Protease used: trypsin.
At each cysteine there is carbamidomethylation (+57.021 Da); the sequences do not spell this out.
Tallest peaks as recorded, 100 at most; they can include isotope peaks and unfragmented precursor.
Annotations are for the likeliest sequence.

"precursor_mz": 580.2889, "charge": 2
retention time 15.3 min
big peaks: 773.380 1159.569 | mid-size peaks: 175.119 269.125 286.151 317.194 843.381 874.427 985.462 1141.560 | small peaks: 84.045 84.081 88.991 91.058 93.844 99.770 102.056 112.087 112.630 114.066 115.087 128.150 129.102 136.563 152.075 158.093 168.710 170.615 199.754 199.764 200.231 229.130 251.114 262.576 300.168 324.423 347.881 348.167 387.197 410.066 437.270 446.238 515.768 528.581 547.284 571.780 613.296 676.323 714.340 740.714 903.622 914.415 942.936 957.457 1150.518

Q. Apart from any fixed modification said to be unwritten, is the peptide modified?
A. Negative.

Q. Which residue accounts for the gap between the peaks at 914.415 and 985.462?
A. The spacing comes out at 71.047. That corresponds to alanine (A), residue mass 71.037.

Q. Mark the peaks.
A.
ion	m/z
y1	175.119
y3	317.194
y4	446.238
y5	547.284
y6	676.323
y7	773.380
y8	874.427
y9 2+	515.768
b2	286.151
b3	387.197
b5	613.296
b6	714.340
b7	843.381
b8	914.415
b9	985.462
y1-NH3	158.093
y2-NH3	229.130
y3-NH3	300.168
b2-NH3	269.125
a1	102.056
prec-NH3 2+	571.780
prec	1159.569
imm(E-H2O)	84.045
imm(R-NH3)	112.087

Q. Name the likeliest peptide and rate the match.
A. ERTPETEAAR, 0.99

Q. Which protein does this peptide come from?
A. Spectrin beta chain (A0A3Q0KNV9), residues 2098 to 2107.